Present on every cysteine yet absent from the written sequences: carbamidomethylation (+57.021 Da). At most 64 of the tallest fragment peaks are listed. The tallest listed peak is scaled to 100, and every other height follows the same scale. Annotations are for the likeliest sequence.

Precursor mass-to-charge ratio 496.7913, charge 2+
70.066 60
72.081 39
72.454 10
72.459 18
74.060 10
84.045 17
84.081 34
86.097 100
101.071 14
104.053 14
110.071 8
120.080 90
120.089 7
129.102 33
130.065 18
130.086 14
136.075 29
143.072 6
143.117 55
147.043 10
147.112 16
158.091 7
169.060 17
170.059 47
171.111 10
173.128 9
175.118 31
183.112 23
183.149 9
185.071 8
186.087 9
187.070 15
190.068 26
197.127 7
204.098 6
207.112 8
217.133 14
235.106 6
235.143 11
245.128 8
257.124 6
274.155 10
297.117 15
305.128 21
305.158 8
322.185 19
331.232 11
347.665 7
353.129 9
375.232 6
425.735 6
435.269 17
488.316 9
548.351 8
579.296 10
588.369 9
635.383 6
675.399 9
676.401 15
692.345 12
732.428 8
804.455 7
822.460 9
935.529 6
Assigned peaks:
imm. V	72.081
imm. K-NH3	84.081
imm. L/I	86.097
imm. F	120.080
y1-H2O	129.102
y1-NH3	130.086
a2	143.117
y1	147.112
b2	171.111
y3	331.232
y6	588.369
y7	675.399
y8-H2O	804.455
y8	822.460
Top candidate: GLFSASVLAK (confidence 0.99)
Modified residues: none; Elemental formula: C46H77N11O13; Precursor error: -2.2 ppm; Protein match: Putative Patatin-like phospholipase (NITMOv2_3043, A0A0K2GER8); Protein positions: 21-30; Protein's organism: Nitrospira moscoviensis; Residues whose order the peaks leave open: G1-L2, A5-V7, L8-A9

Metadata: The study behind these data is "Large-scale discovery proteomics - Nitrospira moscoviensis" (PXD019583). Species of origin: Nitrospira moscoviensis. Conditions of this sample: run type: fraction series; strain: M-1; genome: NZ_CP011801.1; material: cells; medium: NOB mineral salts medium with nitrite; setting: membrane bioreactor, steady state; extract: soluble protein fraction, high pH reversed-phase fractionated; fraction: high pH fraction 8. The protein sample was treated with trypsin for digestion. The instrument in this experiment was Q Exactive.